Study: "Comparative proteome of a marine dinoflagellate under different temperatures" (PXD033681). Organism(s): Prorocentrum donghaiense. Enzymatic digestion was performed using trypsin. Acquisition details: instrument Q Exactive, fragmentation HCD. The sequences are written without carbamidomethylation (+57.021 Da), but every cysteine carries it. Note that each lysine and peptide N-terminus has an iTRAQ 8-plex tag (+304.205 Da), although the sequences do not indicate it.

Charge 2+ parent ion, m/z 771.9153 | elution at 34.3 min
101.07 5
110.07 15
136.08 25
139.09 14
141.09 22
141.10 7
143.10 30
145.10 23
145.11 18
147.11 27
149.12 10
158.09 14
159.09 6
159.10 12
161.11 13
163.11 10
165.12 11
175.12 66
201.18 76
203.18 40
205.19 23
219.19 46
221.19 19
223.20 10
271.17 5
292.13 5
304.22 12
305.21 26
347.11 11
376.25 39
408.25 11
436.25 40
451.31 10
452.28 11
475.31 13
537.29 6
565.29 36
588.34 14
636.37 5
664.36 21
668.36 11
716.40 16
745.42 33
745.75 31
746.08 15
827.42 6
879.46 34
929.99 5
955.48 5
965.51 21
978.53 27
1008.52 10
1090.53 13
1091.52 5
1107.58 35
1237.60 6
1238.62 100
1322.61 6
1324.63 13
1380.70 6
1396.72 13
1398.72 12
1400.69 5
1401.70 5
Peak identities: 175.12: y1 +R, 588.34: y6, 716.40: y7 +Q, 879.46: y8 +Y, 978.53: y9 +V, 1107.58: y10 +E, 436.25: b1 +M, 565.29: b2 +E, 664.36: b3 +V, 827.42: b4 +Y, 955.48: b5 +Q, 158.09: y1-NH3, 271.17: y2-NH3, 408.25: a1, 537.29: a2, 636.37: a3, 101.07: Q immonium, 136.08: Y immonium, 305.21: tag ion
Call: MEVYQAGTALR
How sure: 0.99
Also possible: none
Calculated monoisotopic mass: 1541.8179 Da
Mass error: -1.2 ppm
Bond coverage: 6 of 10
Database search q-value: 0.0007
Protein match: Uncharacterized protein (PCOR1329_LOCUS1197, A0ABN9PA80)
Observed mass: 1541.816 Da